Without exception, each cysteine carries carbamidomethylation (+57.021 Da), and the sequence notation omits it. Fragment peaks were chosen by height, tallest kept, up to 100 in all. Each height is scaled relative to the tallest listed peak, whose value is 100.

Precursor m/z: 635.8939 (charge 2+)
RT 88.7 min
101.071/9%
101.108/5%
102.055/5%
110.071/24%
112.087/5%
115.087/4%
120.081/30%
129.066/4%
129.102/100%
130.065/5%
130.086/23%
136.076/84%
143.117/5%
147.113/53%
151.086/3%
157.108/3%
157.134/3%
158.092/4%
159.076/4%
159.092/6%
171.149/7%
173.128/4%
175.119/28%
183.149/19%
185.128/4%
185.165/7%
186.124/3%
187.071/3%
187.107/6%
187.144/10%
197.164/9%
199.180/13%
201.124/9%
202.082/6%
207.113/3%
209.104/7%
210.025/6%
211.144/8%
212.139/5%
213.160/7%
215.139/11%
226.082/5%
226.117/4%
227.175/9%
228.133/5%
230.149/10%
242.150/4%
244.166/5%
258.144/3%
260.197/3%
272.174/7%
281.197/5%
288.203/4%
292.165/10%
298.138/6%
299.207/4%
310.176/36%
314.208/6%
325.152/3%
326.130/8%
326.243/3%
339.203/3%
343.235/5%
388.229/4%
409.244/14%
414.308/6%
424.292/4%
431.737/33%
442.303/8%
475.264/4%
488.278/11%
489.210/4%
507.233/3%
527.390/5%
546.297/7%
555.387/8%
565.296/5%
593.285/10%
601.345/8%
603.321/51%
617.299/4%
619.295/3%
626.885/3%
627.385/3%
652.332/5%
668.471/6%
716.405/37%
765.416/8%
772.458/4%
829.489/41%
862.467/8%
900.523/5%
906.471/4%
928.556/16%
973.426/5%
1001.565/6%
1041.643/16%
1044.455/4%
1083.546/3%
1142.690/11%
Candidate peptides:
* KTLVLIGASGVGR - 99%
Modifications: none; Formula: C56H103N17O16; Intensity explained: 29%; Backbone bonds with an ion: 10 of 12; Taxon: Homo sapiens; Residues whose order the peaks leave open: G10-G12
Fragment matches: {"175.119": "y(1)", "388.229": "y(4)", "475.264": "y(5)", "546.297": "y(6)", "603.321": "y(7)", "716.405": "y(8)", "829.489": "y(9)", "928.556": "y(10)", "1041.643": "y(11)", "1142.690": "y(12)", "230.149": "b(2)", "343.235": "b(3)", "442.303": "b(4)", "555.387": "b(5)", "668.471": "b(6)", "157.108": "y(1)-H2O", "158.092": "y(1)-NH3", "212.139": "b(2)-H2O", "424.292": "b(4)-H2O", "101.108": "a(1)", "414.308": "a(4)", "527.390": "a(5)", "626.885": "p-H2O(2+)", "627.385": "p-NH3(2+)", "242.150": "int(IGA)", "314.208": "int(TLV)", "326.243": "int(LVL)", "112.087": "R-NH3 immonium"}

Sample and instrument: Biological source: Homo sapiens. Conditions of this sample: strain: primary erythroid progenitor (CFU-E) cells; material: whole cell lysate; clinical group: healthy donor; treatment: unstimulated, growth factor deprived; method: label-free LC-MS/MS, Q Exactive. The proteins had been digested by trypsin. Fragmentation: HCD.